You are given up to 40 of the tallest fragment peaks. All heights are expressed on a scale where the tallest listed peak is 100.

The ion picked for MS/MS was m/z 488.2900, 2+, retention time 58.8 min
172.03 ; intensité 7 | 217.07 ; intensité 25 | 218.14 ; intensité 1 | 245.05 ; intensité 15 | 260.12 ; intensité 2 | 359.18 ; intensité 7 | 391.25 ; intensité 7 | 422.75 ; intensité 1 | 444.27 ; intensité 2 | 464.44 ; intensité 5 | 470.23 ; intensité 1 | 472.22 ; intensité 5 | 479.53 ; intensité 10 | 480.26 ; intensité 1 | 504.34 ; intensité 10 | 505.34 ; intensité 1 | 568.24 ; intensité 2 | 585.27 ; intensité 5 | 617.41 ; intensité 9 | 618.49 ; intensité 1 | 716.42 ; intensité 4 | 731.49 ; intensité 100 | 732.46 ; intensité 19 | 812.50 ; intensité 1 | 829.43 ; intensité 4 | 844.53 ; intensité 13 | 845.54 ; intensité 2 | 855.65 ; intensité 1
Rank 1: MINILMIK
Probability correct: 0.99
Could also be: none close
Calculated monoisotopic mass: 974.5657 Da
Mass error: -0.2 ppm
Bonds covered: 7 of 7
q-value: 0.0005
Measured neutral mass: 974.565 Da
Order taken from the database: none
What each peak is: a2+ at 217.07; b2+ at 245.05; y2+ at 260.12; b3+ at 359.18; y3+ at 391.25; a4+ at 444.27; b4+ at 472.22; precursor-H2O++ at 479.53; y4+ at 504.34; y4+ iso1 at 505.34; b5+ at 585.27; y5+ at 617.41; y5+ iso1 at 618.49; b6+ at 716.42; y6+ at 731.49; y6+ iso1 at 732.46; b7+ at 829.43; y7+ at 844.53; y7+ iso1 at 845.54

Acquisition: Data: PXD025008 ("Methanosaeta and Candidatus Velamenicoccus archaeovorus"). Digestion: trypsin. Instrument: LTQ Orbitrap Velos, CID. Fragment masses are of low resolution, good to about 0.5 m/z.